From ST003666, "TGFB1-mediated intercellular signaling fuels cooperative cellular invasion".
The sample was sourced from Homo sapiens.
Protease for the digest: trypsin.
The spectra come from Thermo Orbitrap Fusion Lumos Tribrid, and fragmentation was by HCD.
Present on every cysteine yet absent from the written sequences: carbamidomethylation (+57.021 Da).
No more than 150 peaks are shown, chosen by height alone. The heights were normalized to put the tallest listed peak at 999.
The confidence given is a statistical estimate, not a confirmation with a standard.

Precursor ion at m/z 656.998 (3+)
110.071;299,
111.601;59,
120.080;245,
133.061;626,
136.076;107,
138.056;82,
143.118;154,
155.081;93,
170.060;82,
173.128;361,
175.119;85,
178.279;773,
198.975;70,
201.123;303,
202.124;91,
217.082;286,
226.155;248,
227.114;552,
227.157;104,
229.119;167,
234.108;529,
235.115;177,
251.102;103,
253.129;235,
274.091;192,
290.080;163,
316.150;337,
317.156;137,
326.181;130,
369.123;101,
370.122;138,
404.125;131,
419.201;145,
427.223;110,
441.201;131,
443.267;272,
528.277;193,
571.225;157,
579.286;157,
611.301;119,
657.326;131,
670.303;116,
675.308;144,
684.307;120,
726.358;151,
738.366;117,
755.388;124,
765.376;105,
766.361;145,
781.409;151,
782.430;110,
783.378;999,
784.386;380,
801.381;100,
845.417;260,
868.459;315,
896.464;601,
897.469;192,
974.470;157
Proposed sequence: VIHDNFGIVEGLM[Oxidation]TTVHA
Conf.: very high, 99%
Mods: oxidation on M13 | Theoretical neutral mass: 1967.9775 Da | Explained intensity: 39% | Protein's organism: Homo sapiens
Annotation:
m/z 783.378: b7
m/z 896.464: b8
m/z 227.114: y2
m/z 784.386: b7 isotope
m/z 110.071: H immonium
m/z 845.417: y8
m/z 120.080: F immonium
m/z 528.277: y5
m/z 897.469: b8 isotope
m/z 579.286: b5
m/z 974.470: y9
m/z 726.358: b6
m/z 766.361: b7-NH3
m/z 675.308: y6
m/z 326.181: y3
m/z 755.388: a7
m/z 427.223: y4
m/z 765.376: b7-H2O
m/z 801.381: y15-H2O++